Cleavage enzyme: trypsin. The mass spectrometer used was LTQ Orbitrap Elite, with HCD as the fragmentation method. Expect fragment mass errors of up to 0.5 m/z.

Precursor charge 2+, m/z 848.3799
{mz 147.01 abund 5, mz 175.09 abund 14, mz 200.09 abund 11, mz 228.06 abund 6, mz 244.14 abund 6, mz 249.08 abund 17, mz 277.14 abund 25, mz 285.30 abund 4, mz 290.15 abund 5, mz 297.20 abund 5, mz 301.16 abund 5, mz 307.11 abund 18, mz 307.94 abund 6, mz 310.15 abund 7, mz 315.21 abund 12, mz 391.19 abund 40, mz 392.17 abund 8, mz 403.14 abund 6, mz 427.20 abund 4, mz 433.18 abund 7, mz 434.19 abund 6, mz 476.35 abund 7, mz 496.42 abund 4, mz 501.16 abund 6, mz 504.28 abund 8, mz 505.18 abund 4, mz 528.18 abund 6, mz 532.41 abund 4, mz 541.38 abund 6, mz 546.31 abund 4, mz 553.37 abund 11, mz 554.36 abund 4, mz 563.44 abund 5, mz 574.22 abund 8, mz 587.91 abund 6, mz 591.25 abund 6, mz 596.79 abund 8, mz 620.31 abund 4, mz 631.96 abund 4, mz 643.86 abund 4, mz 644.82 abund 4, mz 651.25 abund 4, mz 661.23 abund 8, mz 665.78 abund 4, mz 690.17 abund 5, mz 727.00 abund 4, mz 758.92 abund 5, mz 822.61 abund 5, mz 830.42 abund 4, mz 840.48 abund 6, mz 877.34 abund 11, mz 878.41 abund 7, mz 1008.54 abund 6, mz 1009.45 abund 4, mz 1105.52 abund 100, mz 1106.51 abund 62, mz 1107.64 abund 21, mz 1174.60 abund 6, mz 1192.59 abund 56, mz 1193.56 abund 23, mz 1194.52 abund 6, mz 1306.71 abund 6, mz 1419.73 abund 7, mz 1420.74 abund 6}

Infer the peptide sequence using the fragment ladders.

With m/z 848.3799 and charge 2+, the precursor has a neutral mass of 1694.745 Da.

The y-ion series, read from the C-terminus, with a start of 19.018 (water plus a proton):
y1 175.09: +156.07 = R
y2 290.15: +115.06 = D
y3 403.14: +112.99 = L/I
y4 532.41: +129.27 = E
y5 661.23: +128.82 = E
y7 877.34: +216.11 = a gap consistent with C + L/I, or D + T, or E + S
y8 1008.54: +131.20 = M
y9 1105.52: +96.98 = P
y10 1192.59: +87.07 = S
y12 1419.73: +227.14 = a gap consistent with A + R, or K/Q + V, or L/I + N
What remains between the final y ion and the whole peptide (MH+)? 276.02 = a gap consistent with E + F, or E + M(+15.99), or L/I + Y

b ions read from the N-terminal end; the starting point is a proton (1.007):
b2 277.14: +276.13 = a gap consistent with E + F, or E + M(+15.99), or L/I + Y
b3 391.19: +114.05 = N
b4 504.28: +113.09 = L/I
b5 591.25: +86.97 = S

Putting the steps together: [gap 276.13]NLSPM[gap 216.11]EELDR. This is not a full sequence. Any L could be I.

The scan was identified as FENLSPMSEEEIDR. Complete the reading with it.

276.13 = FE (calculated 276.111)
216.11 = SE (calculated 216.075)
The peptide's calculated mass is 1694.746 Da.

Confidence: very strong, 99%
Marked peaks: 175.09 (y1), 249.08 (a2), 277.14 (b2), 290.15 (y2), 391.19 (b3), 392.17 (b3 13C), 403.14 (y3), 476.35 (a4), 504.28 (b4), 532.41 (y4), 553.37 (y9 2+), 563.44 (a5), 574.22 (b5-NH3), 591.25 (b5), 596.79 (y10 2+), 661.23 (y5), 877.34 (y7), 1008.54 (y8), 1009.45 (y8 13C), 1105.52 (y9), 1106.51 (y9 13C), 1174.60 (y10-H2O), 1192.59 (y10), 1193.56 (y10 13C), 1419.73 (y12), 1420.74 (y12 13C)